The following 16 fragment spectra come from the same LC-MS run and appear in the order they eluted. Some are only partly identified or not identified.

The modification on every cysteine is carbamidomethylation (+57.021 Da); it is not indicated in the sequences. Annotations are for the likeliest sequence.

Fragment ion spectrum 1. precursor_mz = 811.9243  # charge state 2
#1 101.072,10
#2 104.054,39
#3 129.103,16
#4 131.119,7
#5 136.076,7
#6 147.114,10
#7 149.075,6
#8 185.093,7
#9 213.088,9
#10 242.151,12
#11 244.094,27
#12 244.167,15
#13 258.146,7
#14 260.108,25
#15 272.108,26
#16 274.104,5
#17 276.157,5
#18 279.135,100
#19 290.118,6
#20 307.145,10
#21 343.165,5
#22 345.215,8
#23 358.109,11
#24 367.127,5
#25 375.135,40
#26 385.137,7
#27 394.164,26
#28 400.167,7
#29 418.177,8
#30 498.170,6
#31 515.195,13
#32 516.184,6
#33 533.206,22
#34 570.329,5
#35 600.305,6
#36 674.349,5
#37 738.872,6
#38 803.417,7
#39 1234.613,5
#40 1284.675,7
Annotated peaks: 147.114: y1 +K, 276.157: y2 +E, 242.151: b2 +LQ, 1234.613: b10, 674.349: b11^2 +L, 738.872: b12^2 +E, 129.103: y1-H2O, 258.146: y2-H2O, 803.417: parent-NH3^2, 101.072: imm Q
ID: LQQQEETINKLEK, carrying a sodium ion in place of a proton (+21.982 Da) at an undetermined site
Estimated confidence: possible, 40%
Competing matches: anything else, possible, 60%

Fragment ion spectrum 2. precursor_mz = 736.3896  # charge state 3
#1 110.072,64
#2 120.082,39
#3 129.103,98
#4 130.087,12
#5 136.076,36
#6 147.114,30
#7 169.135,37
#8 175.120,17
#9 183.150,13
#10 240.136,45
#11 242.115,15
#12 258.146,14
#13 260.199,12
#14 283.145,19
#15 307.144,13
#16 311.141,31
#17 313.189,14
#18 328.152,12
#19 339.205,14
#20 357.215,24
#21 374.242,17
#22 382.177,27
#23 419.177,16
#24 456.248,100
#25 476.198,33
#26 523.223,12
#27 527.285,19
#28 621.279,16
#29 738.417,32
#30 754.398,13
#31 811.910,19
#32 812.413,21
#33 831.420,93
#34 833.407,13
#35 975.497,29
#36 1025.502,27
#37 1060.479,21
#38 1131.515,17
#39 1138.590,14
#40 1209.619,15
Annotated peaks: 175.120: y1 +R, 621.279: y6, 311.141: y6^2, 831.420: y8 +PL, 1025.502: y10 +GH, 1138.590: y11 +L, 1209.619: y12 +A, 754.398: y16^2, 811.910: y17^2 +N[Deamidated], 258.146: b2 +EK, 357.215: b3 +V, 240.136: b2-H2O, 339.205: b3-H2O, 313.189: int GAIA, 110.072: imm H, 812.413: y17^2 isotope
ID: EKVNLN[Deamidated]GGAIALGHPLGCTGAR as its M+1 isotope
Estimated confidence: probable, 90%
PTMs: deamidation on N6
Elemental formula: C93H156N30O30S
Cleavages seen: 10 of 21

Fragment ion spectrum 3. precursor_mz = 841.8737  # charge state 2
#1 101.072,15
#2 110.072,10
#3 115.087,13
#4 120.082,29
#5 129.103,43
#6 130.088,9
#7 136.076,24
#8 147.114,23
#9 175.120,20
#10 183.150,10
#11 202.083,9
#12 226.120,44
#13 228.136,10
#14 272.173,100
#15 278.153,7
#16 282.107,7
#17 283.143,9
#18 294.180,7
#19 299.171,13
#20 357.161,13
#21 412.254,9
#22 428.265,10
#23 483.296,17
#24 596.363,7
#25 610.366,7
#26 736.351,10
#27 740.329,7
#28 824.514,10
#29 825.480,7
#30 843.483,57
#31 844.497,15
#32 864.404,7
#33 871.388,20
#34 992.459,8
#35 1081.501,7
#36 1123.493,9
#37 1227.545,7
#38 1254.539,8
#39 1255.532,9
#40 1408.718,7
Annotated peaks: 147.114: y1 +K, 278.153: y2 +M, 736.351: y6, 864.404: y7 +Q, 992.459: y8 +Q, 1123.493: y9 +M, 1254.539: y10 +M, 740.329: y12^2 +PQ, 202.083: b2 +SN, 129.103: y1-H2O, 130.088: y1-NH3, 282.107: b3-NH3, 1255.532: b11-NH3, 101.072: imm Q
ID: SNPQMMQQAQQMMK as its M+2 isotope
Estimated confidence: probable, 95%
Competing matches: SN[Deamidated]PQMMQQAQQMMK as its M+1 isotope, unlikely, 5%
The 1 Da shift has two readings: isotope or deamidation.
PTMs: none
Elemental formula: C66H113N21O22S4
Cleavages seen: 8 of 13
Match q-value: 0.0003

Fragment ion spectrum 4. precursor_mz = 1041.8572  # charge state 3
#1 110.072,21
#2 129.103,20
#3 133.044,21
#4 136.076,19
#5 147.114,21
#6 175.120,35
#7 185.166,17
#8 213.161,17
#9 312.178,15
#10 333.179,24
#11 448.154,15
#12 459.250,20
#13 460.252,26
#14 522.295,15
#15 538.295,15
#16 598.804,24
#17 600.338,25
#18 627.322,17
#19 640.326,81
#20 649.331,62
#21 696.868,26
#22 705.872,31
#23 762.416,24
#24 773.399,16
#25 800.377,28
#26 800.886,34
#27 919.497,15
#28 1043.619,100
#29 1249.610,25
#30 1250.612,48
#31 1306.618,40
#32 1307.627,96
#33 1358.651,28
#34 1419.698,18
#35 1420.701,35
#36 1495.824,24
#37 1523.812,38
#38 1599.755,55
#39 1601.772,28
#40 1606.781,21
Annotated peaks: 147.114: y1 +K, 333.179: y3 +AD, 600.338: y6 +PAV, 1358.651: y13, 1599.755: y16 +PGS, 800.377: y16^2, 919.497: b8, 460.252: b8^2, 598.804: b11^2 +YGG, 649.331: b12^2 +T, 705.872: b13^2 +I, 1523.812: b14 +L, 762.416: b14^2, 129.103: y1-H2O, 640.326: b12-H2O^2, 696.868: b13-H2O^2, 1495.824: a14, 110.072: imm H, 133.044: imm C(cam), 136.076: imm Y, 800.886: y16^2 isotope
ID: HNRPAIMVYGGTILPGSPTCGTQNPAVADK as its M+1 isotope
Estimated confidence: probable, 90%
PTMs: only the fixed ones
Elemental formula: C134H216N40O42S2
Cleavages seen: 9 of 29
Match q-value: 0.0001

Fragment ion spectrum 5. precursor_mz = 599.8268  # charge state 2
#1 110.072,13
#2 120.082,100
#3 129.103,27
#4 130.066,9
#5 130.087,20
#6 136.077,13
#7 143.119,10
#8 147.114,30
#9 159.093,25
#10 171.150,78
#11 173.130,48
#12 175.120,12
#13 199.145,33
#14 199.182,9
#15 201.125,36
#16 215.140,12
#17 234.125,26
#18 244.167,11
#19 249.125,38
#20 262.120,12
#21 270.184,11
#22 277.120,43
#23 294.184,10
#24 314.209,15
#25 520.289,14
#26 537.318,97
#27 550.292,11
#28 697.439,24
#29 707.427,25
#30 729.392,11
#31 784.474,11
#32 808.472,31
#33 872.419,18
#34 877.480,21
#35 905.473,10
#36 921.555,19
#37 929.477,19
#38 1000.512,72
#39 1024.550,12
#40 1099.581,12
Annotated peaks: 147.114: y1 +K, 294.184: y2 +F, 929.477: y9, 1000.512: y10 +A, 1099.581: y11 +V, 550.292: y11^2, 199.145: b2 +VV, 270.184: b3 +A, 905.473: b10, 129.103: y1-H2O, 130.087: y1-NH3, 171.150: a2, 877.480: a10, 120.082: imm F
ID: VVAAEGVGSLFK + a sodium ion in place of a proton (+21.982 Da) (site open)
Estimated confidence: possible, 40%
Competing matches: anything else, possible, 60%

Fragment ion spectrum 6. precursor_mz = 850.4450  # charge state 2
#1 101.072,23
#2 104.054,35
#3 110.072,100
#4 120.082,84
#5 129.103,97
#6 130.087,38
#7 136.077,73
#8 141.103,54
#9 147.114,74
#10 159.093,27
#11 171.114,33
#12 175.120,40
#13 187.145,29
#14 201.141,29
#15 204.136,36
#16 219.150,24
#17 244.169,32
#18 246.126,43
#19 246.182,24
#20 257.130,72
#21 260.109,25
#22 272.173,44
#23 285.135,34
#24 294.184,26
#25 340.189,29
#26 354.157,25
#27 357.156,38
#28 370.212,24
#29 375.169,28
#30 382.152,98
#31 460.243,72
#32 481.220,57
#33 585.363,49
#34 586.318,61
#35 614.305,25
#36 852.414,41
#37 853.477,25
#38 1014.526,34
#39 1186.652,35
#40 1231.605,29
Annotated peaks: none made
ID: unknown

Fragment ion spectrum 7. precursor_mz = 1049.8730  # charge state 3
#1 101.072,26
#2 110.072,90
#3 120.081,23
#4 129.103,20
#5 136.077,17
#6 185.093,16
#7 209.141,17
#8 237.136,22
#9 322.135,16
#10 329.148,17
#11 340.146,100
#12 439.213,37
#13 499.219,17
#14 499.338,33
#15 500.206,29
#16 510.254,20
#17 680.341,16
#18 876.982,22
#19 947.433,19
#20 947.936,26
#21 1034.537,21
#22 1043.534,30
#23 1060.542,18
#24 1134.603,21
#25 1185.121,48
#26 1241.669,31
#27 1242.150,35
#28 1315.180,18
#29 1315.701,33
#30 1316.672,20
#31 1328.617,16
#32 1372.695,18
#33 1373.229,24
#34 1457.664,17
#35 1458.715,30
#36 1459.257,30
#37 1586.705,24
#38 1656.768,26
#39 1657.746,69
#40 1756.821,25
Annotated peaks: 499.338: y4, 1060.542: y9, 1034.537: y18^2, 1134.603: y20^2 +SL, 1185.121: y21^2 +T, 1241.669: y22^2 +L, 1315.180: y23^2 +F, 1372.695: y24^2 +D, 1458.715: y26^2 +TA, 1043.534: b19^2, 499.219: b5-H2O, 500.206: b5-NH3, 947.433: b9-H2O, 101.072: a1, 680.341: int PAEREP, 120.081: imm F, 136.077: imm Y
ID: QTTADFLTSLTNPAEREPLPGYEDKVPR as its M+2 isotope
Estimated confidence: probable, 90%
PTMs: none
Elemental formula: C138H217N37O47
Cleavages seen: 9 of 27
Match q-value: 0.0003

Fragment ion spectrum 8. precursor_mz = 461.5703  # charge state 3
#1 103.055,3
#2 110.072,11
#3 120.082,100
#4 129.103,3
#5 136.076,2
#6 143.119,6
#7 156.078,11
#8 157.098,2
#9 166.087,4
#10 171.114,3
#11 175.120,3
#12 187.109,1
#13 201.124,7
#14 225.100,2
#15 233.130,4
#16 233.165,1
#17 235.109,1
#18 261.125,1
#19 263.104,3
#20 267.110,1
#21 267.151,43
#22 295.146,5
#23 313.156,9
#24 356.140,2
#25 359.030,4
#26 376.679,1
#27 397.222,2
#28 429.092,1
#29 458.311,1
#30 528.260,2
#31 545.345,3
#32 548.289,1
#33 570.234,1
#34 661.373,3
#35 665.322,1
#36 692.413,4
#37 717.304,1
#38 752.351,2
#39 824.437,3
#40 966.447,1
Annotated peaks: 156.078: y1 +H, 397.222: y3 +LQ, 528.260: y4 +M, 665.322: y5 +H, 752.351: y6 +S, 376.679: y6^2, 966.447: y8 +DV, 157.098: b2 +VG, 267.110: y2-NH3, 129.103: a2, 143.119: int GL-CO, 171.114: int GL, 187.109: int VS, 225.100: int SH, 235.109: int FD-CO, 263.104: int FD, 356.140: int SHM, 110.072: imm H, 120.082: imm F
ID: VGLFDVSHMLQH
Estimated confidence: probable, 95%
PTMs: none
Elemental formula: C62H95N17O17S
Precursor mass error: +5.6 ppm
Cleavages seen: 7 of 11
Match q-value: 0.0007
Peptide ends: one end was not made by the enzyme

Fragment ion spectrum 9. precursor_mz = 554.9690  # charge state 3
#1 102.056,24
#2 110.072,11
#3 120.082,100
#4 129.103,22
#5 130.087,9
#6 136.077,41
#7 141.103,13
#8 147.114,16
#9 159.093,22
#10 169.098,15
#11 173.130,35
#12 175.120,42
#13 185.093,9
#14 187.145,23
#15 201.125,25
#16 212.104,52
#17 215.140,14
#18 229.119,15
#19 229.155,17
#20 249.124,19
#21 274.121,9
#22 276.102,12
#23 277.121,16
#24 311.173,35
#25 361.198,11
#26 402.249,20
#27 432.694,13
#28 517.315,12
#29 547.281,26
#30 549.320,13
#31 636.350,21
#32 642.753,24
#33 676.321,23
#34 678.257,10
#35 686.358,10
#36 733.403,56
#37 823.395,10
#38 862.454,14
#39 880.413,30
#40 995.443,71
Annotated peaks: 175.120: y1 +R, 402.249: y4 +GIG, 549.320: y5 +F, 636.350: y6 +S, 733.403: y7 +P, 862.454: y8 +E, 277.121: b2 +EF, 686.358: b6, 102.056: a1, 249.124: a2, 311.173: int VPN, 120.082: imm F
ID: EFVPNVIEPSFGIGR as its M+2 isotope
Estimated confidence: confident, 99%
PTMs: none
Elemental formula: C77H117N19O22
Cleavages seen: 8 of 14
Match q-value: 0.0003

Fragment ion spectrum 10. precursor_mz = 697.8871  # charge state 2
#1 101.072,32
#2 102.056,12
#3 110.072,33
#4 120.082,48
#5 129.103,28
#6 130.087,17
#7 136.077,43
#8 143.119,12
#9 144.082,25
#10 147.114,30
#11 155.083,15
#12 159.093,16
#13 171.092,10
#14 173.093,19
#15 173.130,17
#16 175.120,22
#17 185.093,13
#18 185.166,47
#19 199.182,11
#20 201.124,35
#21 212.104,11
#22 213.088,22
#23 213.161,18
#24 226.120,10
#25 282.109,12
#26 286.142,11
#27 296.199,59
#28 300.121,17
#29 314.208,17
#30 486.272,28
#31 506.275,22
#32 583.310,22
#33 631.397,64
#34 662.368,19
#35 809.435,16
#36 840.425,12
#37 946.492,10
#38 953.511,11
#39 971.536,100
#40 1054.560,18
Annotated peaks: 147.114: y1 +K, 840.425: y7, 953.511: y8 +L, 1054.560: y9 +T, 213.161: b2 +LV, 129.103: y1-H2O, 130.087: y1-NH3, 314.208: y3-NH3, 185.166: a2, 101.072: imm Q, 102.056: imm E, 110.072: imm H
ID: LVQTLEQHDALK
Estimated confidence: confident, 99%
PTMs: none
Elemental formula: C61H103N17O20
Precursor mass error: +2.2 ppm
Cleavages seen: 5 of 11
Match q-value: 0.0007
Peptide ends: one end was not made by the enzyme

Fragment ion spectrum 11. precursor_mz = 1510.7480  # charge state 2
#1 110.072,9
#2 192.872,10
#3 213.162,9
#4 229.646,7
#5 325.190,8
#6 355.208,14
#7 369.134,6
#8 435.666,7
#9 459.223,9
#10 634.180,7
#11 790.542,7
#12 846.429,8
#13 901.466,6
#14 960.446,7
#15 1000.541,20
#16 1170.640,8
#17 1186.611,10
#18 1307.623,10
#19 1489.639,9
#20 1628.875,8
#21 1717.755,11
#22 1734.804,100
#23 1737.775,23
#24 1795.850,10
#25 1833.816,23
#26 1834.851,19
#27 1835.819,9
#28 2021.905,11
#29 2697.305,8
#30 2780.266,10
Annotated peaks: 355.208: y3 +HAK, 846.429: y7, 1307.623: y11, 1734.804: y15, 213.162: b2 +VI, 1000.541: b10, 1186.611: b11 +W, 1717.755: y15-NH3, 110.072: imm H
ID: VILDTGSSNLWVPSQDCTSLACFLHAK as its M+1 isotope
Estimated confidence: probable, 90%
PTMs: only the fixed ones
Elemental formula: C132H207N35O42S2
Cleavages seen: 7 of 26
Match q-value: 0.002

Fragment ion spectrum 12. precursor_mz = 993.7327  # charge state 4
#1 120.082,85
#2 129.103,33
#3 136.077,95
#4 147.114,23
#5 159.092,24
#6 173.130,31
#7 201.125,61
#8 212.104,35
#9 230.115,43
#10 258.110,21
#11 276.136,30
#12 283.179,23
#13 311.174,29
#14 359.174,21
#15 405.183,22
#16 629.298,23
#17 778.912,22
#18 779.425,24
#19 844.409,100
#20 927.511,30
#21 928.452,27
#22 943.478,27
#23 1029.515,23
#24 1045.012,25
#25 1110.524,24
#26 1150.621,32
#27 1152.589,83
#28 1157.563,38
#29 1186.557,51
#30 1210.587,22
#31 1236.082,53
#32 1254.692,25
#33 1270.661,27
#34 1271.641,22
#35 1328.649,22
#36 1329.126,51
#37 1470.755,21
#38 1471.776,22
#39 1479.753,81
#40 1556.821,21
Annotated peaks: 147.114: y1 +K, 844.409: y8, 943.478: y9 +V, 1045.012: y20^2, 1110.524: y21^2 +M, 1210.587: y23^2 +SL, 258.110: b2 +QE, 405.183: b3 +F, 129.103: y1-H2O, 629.298: b5-NH3, 230.115: a2, 120.082: imm F, 136.077: imm Y
ID: QEFQLLDIDDGYLSLMTADGDTKDDVKVPEGELGDK as its M+2 isotope
Estimated confidence: possible, 60%
Competing matches: anything else, possible, 40%

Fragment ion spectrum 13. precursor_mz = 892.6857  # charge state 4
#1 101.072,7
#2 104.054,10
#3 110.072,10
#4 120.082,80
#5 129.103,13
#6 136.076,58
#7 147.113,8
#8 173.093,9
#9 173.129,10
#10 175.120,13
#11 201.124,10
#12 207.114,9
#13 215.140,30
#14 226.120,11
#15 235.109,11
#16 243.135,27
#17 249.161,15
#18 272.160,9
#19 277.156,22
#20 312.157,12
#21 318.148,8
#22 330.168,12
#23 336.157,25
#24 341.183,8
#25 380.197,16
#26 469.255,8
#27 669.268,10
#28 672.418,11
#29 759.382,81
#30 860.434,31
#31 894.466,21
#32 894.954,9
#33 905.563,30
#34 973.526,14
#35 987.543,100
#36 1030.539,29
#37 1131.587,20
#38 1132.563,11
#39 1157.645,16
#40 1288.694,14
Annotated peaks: 175.120: y1 +R, 759.382: y6, 380.197: y6^2, 860.434: y7 +T, 973.526: y8 +L, 1030.539: y9 +G, 1131.587: y10 +T, 243.135: b2 +LE, 330.168: b3 +S, 312.157: b3-H2O, 215.140: a2, 173.129: int SL-CO, 201.124: int SL, 207.114: int FS-CO, 226.120: int PQ, 235.109: int FS, 272.160: int LGT, 318.148: int SFT-H2O, 336.157: int SFT, 101.072: imm Q, 104.054: imm M, 110.072: imm H, 120.082: imm F
ID: LESLGTPGTWNHITEQTGMFSFTGLTPQMVER as its M+2 isotope
Estimated confidence: possible, 40%
Competing matches: LESLGTPGTWN[Deamidated]HITEQTGMFSFTGLTPQMVER as its M+1 isotope, possible, 40%; LESLGTPGTWNHITEQ[Deamidated]TGMFSFTGLTPQMVER as its M+1 isotope, unlikely, 10%
The 1 Da shift has two readings: isotope or deamidation.

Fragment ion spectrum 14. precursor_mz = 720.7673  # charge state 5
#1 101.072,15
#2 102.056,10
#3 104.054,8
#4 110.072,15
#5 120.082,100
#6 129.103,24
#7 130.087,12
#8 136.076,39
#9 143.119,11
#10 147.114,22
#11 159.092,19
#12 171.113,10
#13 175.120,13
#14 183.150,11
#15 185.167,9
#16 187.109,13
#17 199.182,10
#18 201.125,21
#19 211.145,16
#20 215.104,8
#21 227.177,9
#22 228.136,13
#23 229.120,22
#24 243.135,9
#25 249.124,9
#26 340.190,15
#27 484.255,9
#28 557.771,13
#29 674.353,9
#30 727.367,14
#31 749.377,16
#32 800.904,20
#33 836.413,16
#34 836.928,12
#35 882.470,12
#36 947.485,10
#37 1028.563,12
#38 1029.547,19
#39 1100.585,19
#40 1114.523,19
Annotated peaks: 147.114: y1 +K, 484.255: y4 +HAE, 882.470: y8, 1029.547: y9 +F, 1100.585: y10 +A, 836.413: y17^2, 229.120: b2 +LD, 1114.523: b11, 557.771: b11^2, 727.367: b14^2 +PLE, 800.904: b15^2 +F, 129.103: y1-H2O, 130.087: y1-NH3, 201.125: a2, 143.119: int VA-CO, 171.113: int VA, 183.150: int PL-CO, 187.109: int DV-CO, 199.182: int LL-CO, 211.145: int PL, 215.104: int DV, 227.177: int LL, 228.136: int VAG, 243.135: int LE, 340.190: int PLE, 101.072: imm Q, 102.056: imm E, 104.054: imm M, 110.072: imm H, 120.082: imm F
ID: LDAGMRPGSTQPLEFLDVAGGTGDIAFGLLDHAEK as its M+1 isotope
Estimated confidence: probable, 90%
PTMs: none
Elemental formula: C158H248N42O52S
Cleavages seen: 10 of 34
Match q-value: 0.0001

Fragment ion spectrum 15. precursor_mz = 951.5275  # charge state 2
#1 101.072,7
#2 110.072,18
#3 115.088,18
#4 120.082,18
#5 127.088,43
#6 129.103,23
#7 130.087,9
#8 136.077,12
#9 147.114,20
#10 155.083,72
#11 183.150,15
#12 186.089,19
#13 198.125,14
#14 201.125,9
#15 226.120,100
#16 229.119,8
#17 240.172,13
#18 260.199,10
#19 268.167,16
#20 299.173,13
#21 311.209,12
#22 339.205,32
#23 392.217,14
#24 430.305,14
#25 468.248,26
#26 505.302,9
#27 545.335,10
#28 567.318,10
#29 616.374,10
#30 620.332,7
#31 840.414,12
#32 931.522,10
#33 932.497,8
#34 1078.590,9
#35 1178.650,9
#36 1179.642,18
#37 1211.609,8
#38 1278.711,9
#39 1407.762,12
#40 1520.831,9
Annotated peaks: 147.114: y1 +K, 260.199: y2 +L, 430.305: y4 +GI, 545.335: y5 +N[Deamidated], 616.374: y6 +A, 931.522: y9 +SLD, 1078.590: y10 +F, 1179.642: y11 +T, 1278.711: y12 +V, 1407.762: y13 +E, 1520.831: y14 +I, 130.087: y1-NH3, 129.103: a2, 339.205: int PQI, 468.248: int PQIE, 567.318: int PQIEV, 101.072: imm Q, 120.082: imm F
ID: GVPQIEVTFSLDAN[Deamidated]GILK
Estimated confidence: likely, 65%
Competing matches: anything else, unlikely, 35%

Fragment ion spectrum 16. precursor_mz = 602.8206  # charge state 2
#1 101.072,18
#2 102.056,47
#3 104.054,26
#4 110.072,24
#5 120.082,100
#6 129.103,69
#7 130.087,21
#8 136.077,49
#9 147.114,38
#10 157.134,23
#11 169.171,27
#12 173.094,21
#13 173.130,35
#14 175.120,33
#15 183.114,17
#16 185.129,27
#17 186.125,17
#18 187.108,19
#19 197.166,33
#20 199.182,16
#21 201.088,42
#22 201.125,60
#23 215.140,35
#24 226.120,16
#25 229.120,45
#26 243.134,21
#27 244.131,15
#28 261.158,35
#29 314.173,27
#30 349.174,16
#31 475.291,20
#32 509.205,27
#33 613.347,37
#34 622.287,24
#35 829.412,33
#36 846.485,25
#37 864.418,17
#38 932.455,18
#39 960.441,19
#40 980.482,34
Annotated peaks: 147.114: y1 +K, 349.174: y3 +SD, 509.205: y4 +C, 622.287: y5 +L, 864.418: y7 +EI, 185.129: b2 +LA, 129.103: y1-H2O, 130.087: y1-NH3, 244.131: y2-H2O, 157.134: a2, 102.056: imm E
ID: LAGVEILCSDK
Estimated confidence: confident, 99%
PTMs: only the fixed ones
Elemental formula: C51H89N13O18S
Precursor mass error: +8.1 ppm
Cleavages seen: 6 of 10
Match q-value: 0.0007
Peptide ends: one end was not made by the enzyme

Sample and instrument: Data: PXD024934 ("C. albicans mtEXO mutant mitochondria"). The sample material stems from Candida albicans. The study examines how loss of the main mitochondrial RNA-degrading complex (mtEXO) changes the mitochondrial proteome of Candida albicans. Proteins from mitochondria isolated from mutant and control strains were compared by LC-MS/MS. Conditions of this sample: material: isolated mitochondria; extract: FASP trypsin digest. Proteolysis: trypsin. How were the spectra acquired? On LTQ Orbitrap Elite, using HCD.